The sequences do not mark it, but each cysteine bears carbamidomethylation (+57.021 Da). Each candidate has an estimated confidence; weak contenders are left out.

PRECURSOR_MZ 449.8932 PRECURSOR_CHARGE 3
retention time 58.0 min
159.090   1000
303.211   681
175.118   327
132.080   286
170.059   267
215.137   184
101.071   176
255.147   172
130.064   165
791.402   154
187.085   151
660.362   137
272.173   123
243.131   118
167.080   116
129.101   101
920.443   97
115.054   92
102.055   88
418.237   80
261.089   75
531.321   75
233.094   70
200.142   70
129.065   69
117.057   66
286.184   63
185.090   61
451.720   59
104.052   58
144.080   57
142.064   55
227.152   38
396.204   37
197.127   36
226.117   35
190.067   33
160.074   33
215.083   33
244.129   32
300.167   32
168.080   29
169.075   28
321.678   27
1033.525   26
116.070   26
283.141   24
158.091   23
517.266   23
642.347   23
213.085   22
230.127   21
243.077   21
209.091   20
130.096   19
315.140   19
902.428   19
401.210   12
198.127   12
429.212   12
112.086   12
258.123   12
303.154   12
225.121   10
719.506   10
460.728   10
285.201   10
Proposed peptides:
#1 GAWLEMEIDKR, almost certain, 99%
PTMs: none | Elemental formula: C59H94N16O18S | Theoretical neutral mass: 1346.6653 Da | Precursor error: -5.6 ppm | Matched intensity: 66% | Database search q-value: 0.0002 | Protein match: DNA-directed RNA polymerase subunit beta (rpoB, Q9L0L0) | Organism: Streptomyces coelicolor | Precursor neutral mass: 1346.658 Da
Fragment matches: a2 101.071, imm(E) 102.055, imm(M) 104.052, imm(R-NH3) 112.086, b2 129.065, y1-NH3 158.091, imm(W) 159.090, y1 175.118, internal LE-CO 215.137, internal LE-H2O 225.121, internal AW-CO 230.127, internal EM-CO 233.094, internal EM-H2O 243.077, internal LE 243.131, internal DK 244.129, internal AW 258.123, internal EM 261.089, internal WL-CO 272.173, y2-H2O 285.201, y2-NH3 286.184, internal WL 300.167, y2 303.211, b3 315.140, y5-H2O++ 321.678, y6++ 396.204, y3-NH3 401.210, y3 418.237, internal WLE 429.212, y7-H2O++ 451.720, y7++ 460.728, y8++ 517.266, y4 531.321, y5-H2O 642.347, y5 660.362, y6 791.402, y7-H2O 902.428, y7 920.443, y8 1033.525

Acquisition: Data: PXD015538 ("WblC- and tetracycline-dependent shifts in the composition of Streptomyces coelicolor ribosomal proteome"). The sample material stems from Streptomyces coelicolor A3(2). Conditions of this sample: strain: A3(2); material: 70S ribosome fraction; genotype: wild type; treatment: untreated. The digestion used trypsin. The measurements used Q Exactive as the mass spectrometer and HCD for fragmentation.